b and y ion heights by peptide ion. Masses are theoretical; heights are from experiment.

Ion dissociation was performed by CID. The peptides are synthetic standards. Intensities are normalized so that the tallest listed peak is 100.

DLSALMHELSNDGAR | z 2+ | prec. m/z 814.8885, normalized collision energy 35
* 229.118 1 (b2+)
* 246.156 1 (y2+)
* 303.178 27 (y3+)
* 316.150 2 (b3+)
* 387.187 7 (b4+)
* 418.204 4 (y4+)
* 431.207 1 (y8++)
* 449.210 1 (b8++)
* 500.271 27 (b5+)
* 505.752 1 (b9++)
* 532.247 10 (y5+)
* 565.256 10 (y10++)
* 606.290 1 (b11++)
* 619.279 32 (y6+)
* 621.798 8 (y11++)
* 631.312 10 (b6+)
* 657.317 17 (y12++)
* 692.314 6 (b13++)
* 700.833 37 (y13++)
* 732.363 38 (y7+)
* 757.375 28 (y14++)
* 768.371 21 (b7+)
* 861.406 51 (y8+)
* 897.413 27 (b8+)
* 998.465 100 (y9+)
* 1010.498 24 (b9+)
* 1097.530 8 (b10+)
* 1129.505 58 (y10+)
* 1211.573 3 (b11+)
* 1242.590 13 (y11+)
* 1313.627 3 (y12+)
* 1326.599 35 (b12+)
* 1383.621 1 (b13+)
* 1400.659 2 (y13+)
* 1454.658 5 (b14+)

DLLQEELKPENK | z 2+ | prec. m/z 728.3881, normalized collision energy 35
* 229.118 8 (b2+)
* 261.156 18 (y2+)
* 342.202 11 (b3+)
* 390.198 3 (y3+)
* 429.240 1 (y7++)
* 470.261 13 (b4+)
* 485.266 5 (b8++)
* 487.251 100 (y4+)
* 493.761 2 (y8++)
* 557.791 12 (y9++)
* 598.314 15 (b10++)
* 599.304 13 (b5+)
* 614.333 40 (y10++)
* 615.346 37 (y5+)
* 655.335 2 (b11++)
* 670.875 24 (y11++)
* 728.346 1 (b6+)
* 728.430 1 (y6+)
* 841.430 35 (b7+)
* 857.473 26 (y7+)
* 969.525 14 (b8+)
* 986.515 38 (y8+)
* 1066.578 2 (b9+)
* 1114.574 17 (y9+)
* 1195.620 18 (b10+)
* 1227.658 5 (y10+)
* 1309.663 6 (b11+)

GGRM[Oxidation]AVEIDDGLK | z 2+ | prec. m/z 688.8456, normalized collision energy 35
* 260.197 8 (y2+)
* 271.151 12 (b3+)
* 317.218 91 (y3+)
* 359.171 11 (b7++)
* 395.203 10 (y7++)
* 418.187 14 (b4+)
* 432.245 72 (y4+)
* 473.227 18 (b9++)
* 480.256 6 (y9++)
* 489.224 17 (b5+)
* 530.740 12 (b10++)
* 547.272 27 (y5+)
* 559.251 37 (b11++)
* 588.292 32 (b6+)
* 615.793 15 (b12++)
* 660.335 100 (y12++)
* 660.356 100 (y6+)
* 717.335 29 (b7+)
* 789.399 19 (y7+)
* 830.419 19 (b8+)
* 888.467 3 (y8+)
* 945.446 74 (b9+)
* 959.504 14 (y9+)
* 1060.473 82 (b10+)
* 1106.540 9 (y10+)
* 1117.494 17 (b11+)
* 1230.578 41 (b12+)

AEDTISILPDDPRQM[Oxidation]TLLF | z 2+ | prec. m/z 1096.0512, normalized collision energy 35
* 316.114 1 (b3+)
* 417.162 1 (b4+)
* 493.302 1 (y4+)
* 530.246 1 (b5+)
* 640.337 1 (y5+)
* 712.357 10 (b13++)
* 730.362 9 (b7+)
* 731.374 1 (y12++)
* 768.396 2 (y6+)
* 831.432 3 (y14++)
* 843.446 13 (b8+)
* 849.904 1 (b15++)
* 924.497 1 (y7+)
* 940.499 2 (b9+)
* 956.970 10 (b17++)
* 996.011 2 (y17++)
* 1013.512 14 (b18++)
* 1021.550 30 (y8+)
* 1055.526 2 (b10+)
* 1060.533 2 (y18++)
* 1136.577 4 (y9+)
* 1170.552 8 (b11+)
* 1251.604 3 (y10+)
* 1267.605 1 (b12+)
* 1348.657 100 (y11+)
* 1423.706 2 (b13+)
* 1461.741 37 (y12+)
* 1551.765 1 (b14+)
* 1574.825 2 (y13+)
* 1661.857 10 (y14+)
* 1698.800 2 (b15+)
* 1799.848 1 (b16+)

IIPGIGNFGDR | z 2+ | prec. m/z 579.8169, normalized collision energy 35
* 175.119 1 (y1+)
* 227.175 2 (b2+)
* 290.146 1 (y2+)
* 324.228 1 (b3+)
* 333.154 1 (y6++)
* 347.167 1 (y3+)
* 381.250 1 (b4+)
* 389.696 1 (y7++)
* 418.206 1 (y8++)
* 466.733 100 (y9++)
* 494.236 3 (y4+)
* 494.334 3 (b5+)
* 523.275 13 (y10++)
* 551.355 7 (b6+)
* 608.279 1 (y5+)
* 665.300 3 (y6+)
* 665.398 3 (b7+)
* 778.384 1 (y7+)
* 812.466 1 (b8+)
* 835.406 2 (y8+)
* 869.488 1 (b9+)
* 932.458 8 (y9+)
* 984.515 1 (b10+)
* 1045.542 1 (y10+)

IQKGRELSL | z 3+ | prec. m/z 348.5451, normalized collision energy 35
* 132.102 24 (y1+)
* 185.626 1 (b3++)
* 214.137 1 (b4++)
* 219.134 11 (y2+)
* 242.150 20 (b2+)
* 292.187 1 (b5++)
* 309.184 1 (y5++)
* 332.218 1 (y3+)
* 370.245 1 (b3+)
* 427.266 1 (b4+)
* 456.767 85 (b8++)
* 461.261 1 (y4+)
* 465.772 100 (y8++)
* 583.367 1 (b5+)
* 617.362 1 (y5+)
* 674.383 1 (y6+)
* 712.410 1 (b6+)
* 802.478 1 (y7+)
* 825.494 1 (b7+)

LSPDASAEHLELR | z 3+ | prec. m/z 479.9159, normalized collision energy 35
* 175.119 1 (y1+)
* 201.123 6 (b2+)
* 209.126 1 (y3++)
* 288.203 1 (y2+)
* 298.176 1 (b3+)
* 334.198 1 (y5++)
* 398.719 1 (y6++)
* 413.203 100 (b4+)
* 417.246 1 (y3+)
* 434.238 1 (y7++)
* 454.709 1 (b9++)
* 477.754 1 (y8++)
* 484.240 1 (b5+)
* 511.251 1 (b10++)
* 513.272 1 (y9++)
* 530.330 1 (y4+)
* 570.786 1 (y10++)
* 571.272 1 (b6+)
* 575.772 1 (b11++)
* 619.312 79 (y11++)
* 632.314 1 (b12++)
* 642.309 1 (b7+)
* 662.828 3 (y12++)
* 771.352 1 (b8+)
* 796.431 1 (y6+)
* 867.468 1 (y7+)
* 908.411 1 (b9+)
* 954.500 1 (y8+)
* 1025.537 1 (y9+)
* 1140.564 1 (y10+)

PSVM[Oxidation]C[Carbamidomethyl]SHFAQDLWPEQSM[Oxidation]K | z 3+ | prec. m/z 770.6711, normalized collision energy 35
* 255.123 1 (y4++)
* 284.160 1 (b3+)
* 294.148 1 (y2+)
* 368.171 5 (y6++)
* 381.180 1 (y3+)
* 408.162 2 (b7++)
* 431.196 2 (b4+)
* 461.210 5 (y7++)
* 481.697 4 (b8++)
* 509.239 4 (y4+)
* 517.215 6 (b9++)
* 517.752 6 (y8++)
* 575.266 2 (y9++)
* 581.244 10 (b10++)
* 591.227 2 (b5+)
* 638.758 65 (b11++)
* 678.259 6 (b6+)
* 695.300 45 (b12++)
* 735.334 100 (y6+)
* 748.348 4 (y12++)
* 788.340 27 (b13++)
* 815.317 4 (b7+)
* 836.866 1 (b14++)
* 860.393 3 (y14++)
* 901.387 3 (b15++)
* 921.413 29 (y7+)
* 940.409 2 (y15++)
* 962.386 2 (b8+)
* 965.417 3 (b16++)
* 1008.933 1 (b17++)
* 1013.926 3 (y16++)
* 1033.423 5 (b9+)
* 1034.498 9 (y8+)
* 1063.461 4 (y17++)
* 1082.450 1 (b18++)
* 1106.977 3 (y18++)
* 1149.525 6 (y9+)
* 1161.482 3 (b10+)
* 1276.509 2 (b11+)
* 1277.583 3 (y10+)
* 1348.620 2 (y11+)
* 1389.593 3 (b12+)
* 1495.689 1 (y12+)
* 1575.672 2 (b13+)

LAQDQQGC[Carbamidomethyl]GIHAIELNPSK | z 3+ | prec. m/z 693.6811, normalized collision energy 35
* 223.124 1 (y4++)
* 234.145 1 (y2+)
* 313.187 4 (b3+)
* 331.198 6 (y3+)
* 344.187 1 (y6++)
* 428.214 9 (b4+)
* 436.248 1 (y8++)
* 445.241 4 (y4+)
* 504.777 14 (y9++)
* 556.273 7 (b5+)
* 558.325 6 (y5+)
* 561.319 3 (y10++)
* 589.830 14 (y11++)
* 604.777 2 (b11++)
* 640.296 5 (b12++)
* 669.845 11 (y12++)
* 684.331 17 (b6+)
* 687.367 4 (y6+)
* 696.838 1 (b13++)
* 698.356 19 (y13++)
* 741.353 1 (b7+)
* 761.359 3 (b14++)
* 762.385 26 (y14++)
* 800.451 8 (y7+)
* 817.901 24 (b15++)
* 826.415 22 (y15++)
* 871.488 9 (y8+)
* 874.923 5 (b16++)
* 883.928 100 (y16++)
* 901.383 3 (b8+)
* 923.449 1 (b17++)
* 947.957 38 (y17++)
* 958.405 2 (b9+)
* 966.965 3 (b18++)
* 983.476 12 (y18++)
* 1008.547 6 (y9+)
* 1071.489 3 (b10+)
* 1121.631 1 (y10+)
* 1178.653 1 (y11+)
* 1208.548 1 (b11+)
* 1338.683 1 (y12+)
* 1392.669 1 (b13+)
* 1395.705 1 (y13+)
* 1634.796 1 (b15+)
* 1651.822 1 (y15+)
* 1748.839 1 (b16+)

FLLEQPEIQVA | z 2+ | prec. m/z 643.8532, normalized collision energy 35
* 261.160 2 (b2+)
* 317.182 6 (y3+)
* 374.244 3 (b3+)
* 430.266 2 (y4+)
* 503.286 16 (b4+)
* 559.309 5 (y5+)
* 631.345 100 (b5+)
* 656.361 64 (y6+)
* 784.420 11 (y7+)
* 857.440 5 (b7+)
* 913.463 2 (y8+)
* 970.524 24 (b8+)
* 1098.583 20 (b9+)

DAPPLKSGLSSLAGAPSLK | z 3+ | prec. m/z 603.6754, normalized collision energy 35
* 187.071 3 (b2+)
* 258.163 2 (y5++)
* 260.197 2 (y2+)
* 284.124 1 (b3+)
* 322.192 1 (y7++)
* 347.229 2 (y3+)
* 355.198 1 (b7++)
* 378.734 2 (y8++)
* 381.177 2 (b4+)
* 422.250 3 (y9++)
* 440.250 3 (b9++)
* 444.282 19 (y4+)
* 483.766 3 (b10++)
* 494.261 4 (b5+)
* 515.319 12 (y5+)
* 522.308 9 (y11++)
* 527.282 14 (b11++)
* 550.819 26 (y12++)
* 572.340 100 (y6+)
* 583.824 64 (b12++)
* 594.335 13 (y13++)
* 619.343 73 (b13++)
* 622.356 4 (b6+)
* 643.377 70 (y7+)
* 647.854 22 (b14++)
* 658.383 5 (y14++)
* 683.372 41 (b15++)
* 709.388 5 (b7+)
* 714.925 5 (y15++)
* 756.461 7 (y8+)
* 763.451 9 (y16++)
* 766.409 6 (b8+)
* 775.415 9 (b17++)
* 811.977 28 (y17++)
* 831.957 11 (b18++)
* 843.493 3 (y9+)
* 847.496 2 (y18++)
* 879.493 4 (b9+)
* 930.525 2 (y10+)
* 966.525 2 (b10+)
* 1043.609 1 (y11+)
* 1053.557 3 (b11+)
* 1100.631 1 (y12+)
* 1166.642 1 (b12+)
* 1187.663 1 (y13+)
* 1237.679 1 (b13+)
* 1365.737 1 (b15+)
* 1462.790 1 (b16+)

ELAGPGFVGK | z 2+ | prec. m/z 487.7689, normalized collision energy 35
* 147.113 2 (y1+)
* 204.134 41 (y2+)
* 243.134 10 (b2+)
* 303.203 70 (y3+)
* 314.171 3 (b3+)
* 331.187 13 (y7++)
* 366.706 89 (y8++)
* 371.193 2 (b4+)
* 423.248 1 (y9++)
* 450.271 20 (y4+)
* 468.245 1 (b5+)
* 507.293 33 (y5+)
* 525.267 1 (b6+)
* 604.345 85 (y6+)
* 661.367 100 (y7+)
* 672.335 2 (b7+)
* 732.404 47 (y8+)
* 771.404 3 (b8+)
* 828.425 1 (b9+)
* 845.488 1 (y9+)